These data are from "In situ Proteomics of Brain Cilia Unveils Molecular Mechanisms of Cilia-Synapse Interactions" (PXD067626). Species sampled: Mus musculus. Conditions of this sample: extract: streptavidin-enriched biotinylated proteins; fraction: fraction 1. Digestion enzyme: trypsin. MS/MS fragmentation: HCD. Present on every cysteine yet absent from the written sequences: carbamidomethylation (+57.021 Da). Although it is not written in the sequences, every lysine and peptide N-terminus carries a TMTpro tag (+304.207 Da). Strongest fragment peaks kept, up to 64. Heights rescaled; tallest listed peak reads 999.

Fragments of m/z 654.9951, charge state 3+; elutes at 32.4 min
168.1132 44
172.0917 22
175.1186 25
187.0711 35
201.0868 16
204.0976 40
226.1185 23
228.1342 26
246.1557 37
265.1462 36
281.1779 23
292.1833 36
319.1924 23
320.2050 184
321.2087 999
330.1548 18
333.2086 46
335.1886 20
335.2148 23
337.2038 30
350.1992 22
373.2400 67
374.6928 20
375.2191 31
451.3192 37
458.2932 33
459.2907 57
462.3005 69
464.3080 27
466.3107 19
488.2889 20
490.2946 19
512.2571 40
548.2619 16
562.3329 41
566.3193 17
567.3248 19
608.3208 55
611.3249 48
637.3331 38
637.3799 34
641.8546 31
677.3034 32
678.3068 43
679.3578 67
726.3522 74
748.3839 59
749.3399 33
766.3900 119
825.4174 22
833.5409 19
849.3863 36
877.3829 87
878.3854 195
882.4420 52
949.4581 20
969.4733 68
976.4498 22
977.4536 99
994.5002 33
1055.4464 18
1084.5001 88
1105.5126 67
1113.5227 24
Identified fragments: 175.1186 [y1]; 246.1557 [y2]; 512.2571 [y4]; 611.3249 [y5]; 726.3522 [y6]; 825.4174 [y7]; 882.4420 [y8]; 969.4733 [y9]; 1084.5001 [y10]; 608.3208 [b3]; 679.3578 [b4]; 766.3900 [b5]; 994.5002 [b7]; 748.3839 [b5-18]
Proposed sequence: STDASLDSGVDVHEAR, 0.99
PTMs: only the fixed ones | Molecular formula: C74[13C]7H132N22[15N]2O32 | Monoisotopic mass: 1961.9615 Da | Precursor error: +1.0 ppm | Bonds covered: 12 of 15 | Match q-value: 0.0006